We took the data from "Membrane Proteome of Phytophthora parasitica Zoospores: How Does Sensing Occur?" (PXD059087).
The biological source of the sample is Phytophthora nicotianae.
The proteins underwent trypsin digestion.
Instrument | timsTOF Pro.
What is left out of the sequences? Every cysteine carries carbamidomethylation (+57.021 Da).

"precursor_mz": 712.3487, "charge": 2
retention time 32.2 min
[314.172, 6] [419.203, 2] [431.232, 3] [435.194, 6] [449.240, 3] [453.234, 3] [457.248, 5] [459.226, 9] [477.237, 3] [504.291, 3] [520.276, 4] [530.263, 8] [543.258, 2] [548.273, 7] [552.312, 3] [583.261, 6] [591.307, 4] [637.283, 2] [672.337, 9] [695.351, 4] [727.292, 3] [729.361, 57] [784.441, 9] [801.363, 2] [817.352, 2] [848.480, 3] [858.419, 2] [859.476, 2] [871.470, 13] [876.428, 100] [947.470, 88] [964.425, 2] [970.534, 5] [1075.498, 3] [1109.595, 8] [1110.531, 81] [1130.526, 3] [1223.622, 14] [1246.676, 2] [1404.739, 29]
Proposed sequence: EAIYAFGSQYFK
Estimated probability: 99%
Competing matches: n/a
Monoisotopic mass: 1422.6820 Da
Precursor mass error: +0.6 ppm
Matched intensity: 77%
Cleavages seen: 8 of 11
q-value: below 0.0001
Precursor neutral mass: 1422.683 Da
Order not fixed by the main ion series: E1-A2, S8-Q9, F11-K12
Peak assignments: {"y7": 876.43, "y8": 947.47, "y9": 1110.53, "y6": 729.36, "y10": 1223.62, "b4-H2O": 459.23, "y5": 672.34, "b5-H2O": 530.26, "b5": 548.27, "b3": 314.17, "y3": 457.25, "b6": 695.35, "a5": 520.28, "b4": 477.24, "b10": 1130.53, "a4": 449.24, "y7-H2O": 858.42}